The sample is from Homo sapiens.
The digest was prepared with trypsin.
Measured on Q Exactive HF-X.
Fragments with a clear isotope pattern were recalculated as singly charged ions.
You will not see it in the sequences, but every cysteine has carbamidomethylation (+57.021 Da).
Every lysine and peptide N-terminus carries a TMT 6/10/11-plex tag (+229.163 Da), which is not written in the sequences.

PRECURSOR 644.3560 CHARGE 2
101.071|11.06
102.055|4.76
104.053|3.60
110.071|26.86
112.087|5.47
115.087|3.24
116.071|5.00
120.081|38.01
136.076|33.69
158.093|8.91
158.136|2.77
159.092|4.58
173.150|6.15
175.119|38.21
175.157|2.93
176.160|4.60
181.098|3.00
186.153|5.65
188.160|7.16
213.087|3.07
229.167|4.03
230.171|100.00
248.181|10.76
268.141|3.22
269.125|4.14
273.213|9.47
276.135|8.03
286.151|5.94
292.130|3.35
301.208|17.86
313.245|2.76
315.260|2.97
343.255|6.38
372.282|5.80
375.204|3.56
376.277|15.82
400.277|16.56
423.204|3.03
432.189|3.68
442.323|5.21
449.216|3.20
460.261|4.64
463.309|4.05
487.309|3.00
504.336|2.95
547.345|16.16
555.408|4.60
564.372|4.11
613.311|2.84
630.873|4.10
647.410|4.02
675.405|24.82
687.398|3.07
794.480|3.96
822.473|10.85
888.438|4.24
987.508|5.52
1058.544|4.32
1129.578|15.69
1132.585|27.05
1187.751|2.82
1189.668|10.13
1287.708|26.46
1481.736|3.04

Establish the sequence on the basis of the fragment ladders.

A precursor at m/z 644.3560 with charge 2+ means a neutral mass of 1286.697 Da.

Here is the y series, read from the C-terminus and starting from water plus a proton (19.018):
y1 175.119: +156.101 = R
y? 613.311: +438.192 = a stretch of undetermined residues
y? 888.438: +275.127 = a gap (could be F + Q, in either order)
y? 987.508: +99.070 = V
MH+ exceeds the last y ion by 300.20, corresponding to A with the terminal +229.16

The b ladder begins at 1.007 (a proton) and is read from the N-terminus:
b1 301.208: +300.201 = A with the terminal +229.16
b2 400.277: +99.069 = V
b3 547.345: +147.068 = F
b4 675.405: +128.060 = Q
b5 822.473: +147.068 = F
Delta mass, final b ion to full peptide (MH+ minus water): 447.22 = a stretch of undetermined residues

From b 822.473, y 175.119 and the neutral mass: 291.12 = a gap (could be Q + Y, in either order)

Sequence with mass gaps: AVFQF[291.12 Da]R.

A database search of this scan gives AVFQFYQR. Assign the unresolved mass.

YQ accounts for the 291.12 gap (calc. 291.122).
Calculated mass 1286.697 Da; observed 1286.697 Da.

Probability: 0.99
Explained peaks: 175.119 = y1; 613.311 = y4; 888.438 = y6; 987.508 = y7; 301.208 = b1; 400.277 = b2; 547.345 = b3; 675.405 = b4; 822.473 = b5; 158.093 = y1-NH3; 286.151 = y2-NH3; 449.216 = y3-NH3; 273.213 = a1; 372.282 = a2; 647.410 = a4; 794.480 = a5; 1287.708 = precursor; 375.204 = int VFQ; 423.204 = int FQF; 101.071 = imm(Q); 112.087 = imm(R-NH3); 120.081 = imm(F); 136.076 = imm(Y); 230.171 = whole tag